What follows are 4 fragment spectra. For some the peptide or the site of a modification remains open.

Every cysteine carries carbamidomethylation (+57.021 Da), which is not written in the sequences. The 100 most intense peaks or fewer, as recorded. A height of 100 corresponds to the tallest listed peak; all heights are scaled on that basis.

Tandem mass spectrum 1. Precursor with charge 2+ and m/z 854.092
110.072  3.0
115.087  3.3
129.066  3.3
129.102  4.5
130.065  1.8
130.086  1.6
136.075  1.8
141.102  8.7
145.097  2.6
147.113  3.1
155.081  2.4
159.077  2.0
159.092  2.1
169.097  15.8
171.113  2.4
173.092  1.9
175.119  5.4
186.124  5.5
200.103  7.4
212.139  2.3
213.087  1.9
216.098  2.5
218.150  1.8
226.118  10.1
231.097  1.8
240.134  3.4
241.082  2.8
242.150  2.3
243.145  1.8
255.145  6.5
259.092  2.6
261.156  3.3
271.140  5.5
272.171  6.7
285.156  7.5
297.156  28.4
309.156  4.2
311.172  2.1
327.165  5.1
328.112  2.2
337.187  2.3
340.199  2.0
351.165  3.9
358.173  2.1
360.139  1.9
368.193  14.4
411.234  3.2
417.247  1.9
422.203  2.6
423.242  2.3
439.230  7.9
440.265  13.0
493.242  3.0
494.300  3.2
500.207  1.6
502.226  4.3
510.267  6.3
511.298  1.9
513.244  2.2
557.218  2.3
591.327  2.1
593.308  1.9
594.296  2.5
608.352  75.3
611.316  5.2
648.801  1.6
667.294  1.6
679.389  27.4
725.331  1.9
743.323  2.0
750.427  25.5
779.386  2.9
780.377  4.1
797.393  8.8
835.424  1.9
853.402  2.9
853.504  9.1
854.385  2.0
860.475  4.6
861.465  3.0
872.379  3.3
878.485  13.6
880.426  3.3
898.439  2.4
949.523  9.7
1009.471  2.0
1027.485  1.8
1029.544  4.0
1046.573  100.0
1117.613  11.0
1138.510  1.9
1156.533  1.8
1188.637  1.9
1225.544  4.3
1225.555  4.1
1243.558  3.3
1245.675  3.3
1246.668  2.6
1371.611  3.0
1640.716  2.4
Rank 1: no confident match
Precursor neutral mass: 1706.169 Da

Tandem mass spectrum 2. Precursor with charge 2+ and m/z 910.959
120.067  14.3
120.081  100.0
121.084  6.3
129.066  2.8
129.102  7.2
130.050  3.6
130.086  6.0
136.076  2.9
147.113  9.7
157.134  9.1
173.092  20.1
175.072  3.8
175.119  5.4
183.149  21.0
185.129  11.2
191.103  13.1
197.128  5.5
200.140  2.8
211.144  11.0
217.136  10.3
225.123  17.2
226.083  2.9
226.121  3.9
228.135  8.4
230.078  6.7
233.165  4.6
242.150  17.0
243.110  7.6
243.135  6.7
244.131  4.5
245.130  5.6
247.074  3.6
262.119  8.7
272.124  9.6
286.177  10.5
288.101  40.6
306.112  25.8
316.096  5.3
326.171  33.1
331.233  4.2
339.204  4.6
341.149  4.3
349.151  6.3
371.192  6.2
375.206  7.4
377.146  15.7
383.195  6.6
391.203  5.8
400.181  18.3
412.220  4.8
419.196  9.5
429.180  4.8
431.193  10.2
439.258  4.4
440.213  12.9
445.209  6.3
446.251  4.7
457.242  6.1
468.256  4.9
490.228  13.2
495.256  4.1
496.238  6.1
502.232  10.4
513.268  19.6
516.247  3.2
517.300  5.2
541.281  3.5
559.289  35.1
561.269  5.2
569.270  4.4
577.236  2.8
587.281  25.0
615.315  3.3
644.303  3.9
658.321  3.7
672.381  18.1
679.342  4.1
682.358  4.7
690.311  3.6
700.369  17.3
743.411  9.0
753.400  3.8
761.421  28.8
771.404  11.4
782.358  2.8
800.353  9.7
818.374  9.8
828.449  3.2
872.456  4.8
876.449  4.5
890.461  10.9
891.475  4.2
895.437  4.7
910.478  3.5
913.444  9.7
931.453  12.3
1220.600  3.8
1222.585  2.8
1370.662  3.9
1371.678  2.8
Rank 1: ASM(+15.99)INGVELPIDGGFLAT
Conf.: 0.90
Mods: oxidation on M3
Elemental formula: C80H129N19O27S
Protein match: L-xylulose reductase-like (LOC113492142, A0A7E5VAG5)
Protein's organism: Trichoplusia ni
Precursor neutral mass: 1819.903 Da
What each peak is: 120.067 = y1, 191.103 = y2, 890.461 = y9, 306.112 = b3, 419.196 = b4, 818.374 = b8, 931.453 = b9, 1370.662 = b14, 173.092 = y2-H2O, 286.177 = y3-H2O, 872.456 = y9-H2O, 288.101 = b3-H2O, 800.353 = b8-H2O, 913.444 = b9-H2O, 391.203 = a4, 230.078 = internal DGG, 262.119 = internal GGF, 326.171 = internal PID, 377.146 = internal DGGF, 383.195 = internal PIDG, 400.181 = internal NGVE, 439.258 = internal VELP, 440.213 = internal PIDGG, 587.281 = internal PIDGGF, 120.081 = immonium F, 121.084 = immonium F isotope

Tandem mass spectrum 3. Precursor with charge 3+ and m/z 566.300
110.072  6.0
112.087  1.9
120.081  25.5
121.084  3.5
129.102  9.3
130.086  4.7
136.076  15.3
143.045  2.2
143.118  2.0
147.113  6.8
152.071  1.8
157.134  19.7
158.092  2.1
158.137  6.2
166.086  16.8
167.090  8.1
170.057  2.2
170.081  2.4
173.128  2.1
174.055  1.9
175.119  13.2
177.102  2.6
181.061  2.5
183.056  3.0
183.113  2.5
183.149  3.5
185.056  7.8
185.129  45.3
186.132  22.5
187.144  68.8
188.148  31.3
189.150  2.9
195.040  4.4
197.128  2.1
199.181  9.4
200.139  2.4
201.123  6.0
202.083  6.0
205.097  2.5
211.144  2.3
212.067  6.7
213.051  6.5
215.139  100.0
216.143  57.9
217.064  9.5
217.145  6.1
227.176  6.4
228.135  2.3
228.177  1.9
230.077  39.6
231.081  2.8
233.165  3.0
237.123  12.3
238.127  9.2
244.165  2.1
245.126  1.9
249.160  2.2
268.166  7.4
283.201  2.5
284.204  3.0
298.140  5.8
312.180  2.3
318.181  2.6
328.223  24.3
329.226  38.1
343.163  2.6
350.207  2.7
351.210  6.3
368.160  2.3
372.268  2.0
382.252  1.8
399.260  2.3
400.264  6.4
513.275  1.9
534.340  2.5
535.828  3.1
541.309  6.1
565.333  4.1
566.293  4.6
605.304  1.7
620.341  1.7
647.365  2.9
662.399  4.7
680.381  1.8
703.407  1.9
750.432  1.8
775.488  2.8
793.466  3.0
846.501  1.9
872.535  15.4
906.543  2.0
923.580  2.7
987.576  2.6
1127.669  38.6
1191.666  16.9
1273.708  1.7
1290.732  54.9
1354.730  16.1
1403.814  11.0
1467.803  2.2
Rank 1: DNIYGFLLRPM(+15.99)VSR
Conf.: 0.70
Precursor neutral mass: 1695.878 Da
What each peak is: 175.119 = y1, 605.304 = y5, 987.576 = y8, 1191.666 = y10, 1354.730 = y11, 1467.803 = y12, 230.077 = b2, 343.163 = b3, 158.092 = y1-NH3, 245.126 = y2-NH3, 541.309 = y5-CH4SO, 923.580 = y8-CH4SO, 1127.669 = y10-CH4SO, 1290.732 = y11-CH4SO, 1403.814 = y12-CH4SO, 212.067 = b2-H2O, 213.051 = b2-NH3, 202.083 = a2, 112.087 = immonium R-NH3, 120.081 = immonium F, 136.076 = immonium Y, 121.084 = immonium F isotope, 231.081 = b2 isotope

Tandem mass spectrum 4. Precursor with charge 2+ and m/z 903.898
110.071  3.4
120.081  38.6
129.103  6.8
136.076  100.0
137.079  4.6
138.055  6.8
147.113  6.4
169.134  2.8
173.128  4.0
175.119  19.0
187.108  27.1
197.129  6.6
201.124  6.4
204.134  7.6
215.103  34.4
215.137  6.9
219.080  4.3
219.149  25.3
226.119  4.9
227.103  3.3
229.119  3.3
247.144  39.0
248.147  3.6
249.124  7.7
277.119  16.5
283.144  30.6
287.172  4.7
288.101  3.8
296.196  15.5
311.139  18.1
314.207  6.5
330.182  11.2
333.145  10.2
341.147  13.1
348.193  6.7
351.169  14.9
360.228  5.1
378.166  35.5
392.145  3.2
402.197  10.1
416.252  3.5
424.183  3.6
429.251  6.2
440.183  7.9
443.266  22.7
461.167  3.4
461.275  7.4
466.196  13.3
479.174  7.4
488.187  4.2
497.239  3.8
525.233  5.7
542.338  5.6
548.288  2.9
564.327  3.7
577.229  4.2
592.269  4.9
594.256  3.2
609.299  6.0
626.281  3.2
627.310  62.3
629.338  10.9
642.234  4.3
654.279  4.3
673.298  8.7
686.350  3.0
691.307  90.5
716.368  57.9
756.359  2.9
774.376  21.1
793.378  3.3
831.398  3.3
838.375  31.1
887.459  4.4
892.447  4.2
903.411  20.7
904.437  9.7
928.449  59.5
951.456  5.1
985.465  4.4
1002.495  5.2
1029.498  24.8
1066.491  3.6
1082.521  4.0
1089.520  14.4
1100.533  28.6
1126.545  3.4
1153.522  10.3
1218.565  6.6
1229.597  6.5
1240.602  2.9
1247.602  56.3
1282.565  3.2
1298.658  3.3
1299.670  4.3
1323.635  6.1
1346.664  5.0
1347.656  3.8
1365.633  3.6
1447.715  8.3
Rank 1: DVYFESDIFPQDM(+15.99)GK
Conf.: 0.98
Mods: oxidation on M13
Elemental formula: C81H115N17O28S
Precursor neutral mass: 1805.781 Da
What each peak is: 147.113 = y1, 204.134 = y2, 351.169 = y3, 466.196 = y4, 594.256 = y5, 691.307 = y6, 838.375 = y7, 951.456 = y8, 1066.491 = y9, 1153.522 = y10, 1282.565 = y11, 215.103 = b2, 378.166 = b3, 525.233 = b4, 654.279 = b5, 129.103 = y1-H2O, 287.172 = y3-CH4SO, 402.197 = y4-CH4SO, 577.229 = y5-NH3, 627.310 = y6-CH4SO, 673.298 = y6-H2O, 774.376 = y7-CH4SO, 887.459 = y8-CH4SO, 1002.495 = y9-CH4SO, 1089.520 = y10-CH4SO, 1218.565 = y11-CH4SO, 1365.633 = y12-CH4SO, 187.108 = a2, 497.239 = a4, 626.281 = a5, 341.147 = internal PQD, 440.183 = internal YFE, 479.174 = internal FESD, 120.081 = immonium F, 136.076 = immonium Y, 137.079 = immonium Y isotope

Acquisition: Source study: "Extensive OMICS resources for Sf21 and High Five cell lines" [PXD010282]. Organisms in this study: Spodoptera frugiperda and Trichoplusia ni. Enzyme used for proteolysis: trypsin. Multiply charged fragments may be listed at their singly charged m/z, since the data were charge-deconvoluted.